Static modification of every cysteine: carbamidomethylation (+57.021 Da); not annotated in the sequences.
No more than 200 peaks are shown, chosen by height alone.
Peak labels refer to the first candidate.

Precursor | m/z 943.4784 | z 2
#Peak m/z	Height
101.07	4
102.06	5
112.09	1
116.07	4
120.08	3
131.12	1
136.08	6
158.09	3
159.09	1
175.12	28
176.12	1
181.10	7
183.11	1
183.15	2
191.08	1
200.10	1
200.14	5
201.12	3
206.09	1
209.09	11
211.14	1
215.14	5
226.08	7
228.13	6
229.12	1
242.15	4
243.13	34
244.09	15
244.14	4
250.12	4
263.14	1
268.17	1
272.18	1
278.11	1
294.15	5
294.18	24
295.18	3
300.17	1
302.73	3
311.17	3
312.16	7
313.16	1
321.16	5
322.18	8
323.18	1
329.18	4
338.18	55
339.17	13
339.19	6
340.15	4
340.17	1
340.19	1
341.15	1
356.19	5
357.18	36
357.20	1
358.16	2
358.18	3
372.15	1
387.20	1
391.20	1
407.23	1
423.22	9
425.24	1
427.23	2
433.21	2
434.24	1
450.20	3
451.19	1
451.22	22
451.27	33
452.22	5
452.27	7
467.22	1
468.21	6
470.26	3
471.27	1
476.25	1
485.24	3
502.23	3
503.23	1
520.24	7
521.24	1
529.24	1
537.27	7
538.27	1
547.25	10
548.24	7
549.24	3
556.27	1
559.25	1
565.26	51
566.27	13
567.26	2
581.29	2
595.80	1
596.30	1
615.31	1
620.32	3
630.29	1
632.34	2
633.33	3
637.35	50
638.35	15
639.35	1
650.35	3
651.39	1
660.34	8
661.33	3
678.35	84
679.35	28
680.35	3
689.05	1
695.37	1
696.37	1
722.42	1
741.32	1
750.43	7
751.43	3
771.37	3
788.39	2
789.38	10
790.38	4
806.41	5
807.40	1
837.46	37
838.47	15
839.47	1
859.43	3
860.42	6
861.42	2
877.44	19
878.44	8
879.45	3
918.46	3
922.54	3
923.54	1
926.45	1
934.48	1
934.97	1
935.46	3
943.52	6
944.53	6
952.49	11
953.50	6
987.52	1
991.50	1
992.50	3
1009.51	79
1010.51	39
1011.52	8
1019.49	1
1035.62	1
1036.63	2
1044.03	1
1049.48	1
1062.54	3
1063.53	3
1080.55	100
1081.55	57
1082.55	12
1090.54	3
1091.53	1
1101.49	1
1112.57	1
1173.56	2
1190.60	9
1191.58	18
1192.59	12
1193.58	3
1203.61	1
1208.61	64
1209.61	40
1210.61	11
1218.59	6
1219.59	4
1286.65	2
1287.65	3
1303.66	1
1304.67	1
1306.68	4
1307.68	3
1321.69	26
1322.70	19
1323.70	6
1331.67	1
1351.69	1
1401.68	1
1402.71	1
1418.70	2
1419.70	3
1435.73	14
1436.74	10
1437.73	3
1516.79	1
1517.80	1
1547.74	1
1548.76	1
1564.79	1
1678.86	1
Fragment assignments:
- 175.12: y1 +R
- 338.18: y2 +Y
- 451.27: y3 +I
- 637.35: y4 +W
- 750.43: y5 +I
- 837.46: y6 +S
- 952.49: y7 +D
- 1009.51: y8 +G
- 1080.55: y9 +A
- 1208.61: y10 +Q
- 1321.69: y11 +L
- 1435.73: y12 +N
- 1564.79: y13 +E
- 209.09: b2 +(-17.03)-QP
- 322.18: b3 +L
- 451.22: b4 +E
- 565.26: b5 +N
- 678.35: b6 +L
- 806.41: b7 +Q
- 877.44: b8 +A
- 1548.76: b14
- 158.09: y1-17
- 321.16: y2-17
- 434.24: y3-17
- 620.32: y4-17
- 935.46: y7-17
- 991.50: y8-18
- 1062.54: y9-18
- 1190.60: y10-18
- 1191.58: y10-17
- 595.80: y10-18^2
- 1304.67: y11-17
- 1418.70: y12-17
- 191.08: b2-18
- 433.21: b4-18
- 547.25: b5-18
- 548.24: b5-17
- 660.34: b6-18
- 788.39: b7-18
- 789.38: b7-17
- 859.43: b8-18
- 860.42: b8-17
- 181.10: a2
- 294.18: a3
- 423.22: a4
- 537.27: a5
- 650.35: a6
- 183.11: int. SI-18
- 183.15: int. PL-28
- 200.10: int. QA
- 200.14: int. NL-28
- 201.12: int. SI
- 211.14: int. PL
- 215.14: int. LE-28
- 226.08: int. EN-18
- 228.13: int. NL
- 242.15: int. LQ
- 243.13: int. LE
- 244.09: int. EN
- 272.18: int. IW-28
- 300.17: int. IW
- 339.17: int. LEN-18
- 340.19: int. PLE
- 356.19: int. NLQ
- 357.18: int. LEN
- 372.15: int. QAGD
- 387.20: int. SIW
- 427.23: int. NLQA
- 470.26: int. LENL
- 485.24: int. ENLQ
- 502.23: int. DSIW
- 695.37: int. PLENLQ
- 101.07: Q immonium
- 102.06: E immonium
- 112.09: R-17 immonium
- 136.08: Y immonium
- 159.09: W immonium
- 176.12: y1+i
- 244.14: int. LE+i
- 295.18: a3+i
- 323.18: b3+i
- 339.19: y2+i
- 340.17: int. LEN-18+i
- 358.18: int. LEN+i
- 452.22: b4+i
- 452.27: y3+i
- 471.27: int. LENL+i
- 503.23: int. DSIW+i
- 538.27: a5+i
- 549.24: b5-17+i
- 566.27: b5+i
- 596.30: y10-18^2+i
- 638.35: y4+i
- 639.35: y4+2i
- 679.35: b6+i
- 680.35: b6+2i
- 751.43: y5+i
- 790.38: b7-17+i
- 838.47: y6+i
- 839.47: y6+2i
- 861.42: b8-17+i
- 878.44: b8+i
- 879.45: b8+2i
- 953.50: y7+i
- 1010.51: y8+i
- 1011.52: y8+2i
- 1063.53: y9-18+i
- 1081.55: y9+i
- 1082.55: y9+2i
- 1192.59: y10-17+i
- 1209.61: y10+i
- 1210.61: y10+2i
- 1322.70: y11+i
- 1323.70: y11+2i
- 1419.70: y12-17+i
- 1436.74: y12+i
- 1437.73: y12+2i
Best hit: (-17.03)-QPLENLQAGDSIWIYR - very strong
Mods: cyclisation to pyroglutamate on the N-terminus; Theoretical neutral mass: 1884.9370 Da; Share of listed intensity explained: 89%; Backbone bonds with an ion: 14 of 15; Source protein: Sciellin (SCEL, O95171); Taxon: Homo sapiens; Precursor neutral mass: 1884.942 Da; Residues whose order the peaks leave open: Q1-P2

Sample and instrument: The sample under study is from Homo sapiens. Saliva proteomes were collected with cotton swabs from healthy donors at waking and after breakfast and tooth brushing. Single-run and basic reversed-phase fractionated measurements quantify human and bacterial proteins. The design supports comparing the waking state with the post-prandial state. The sample: material: saliva; clinical group: healthy; fraction: 2. Protease used: trypsin. Fragmented by HCD.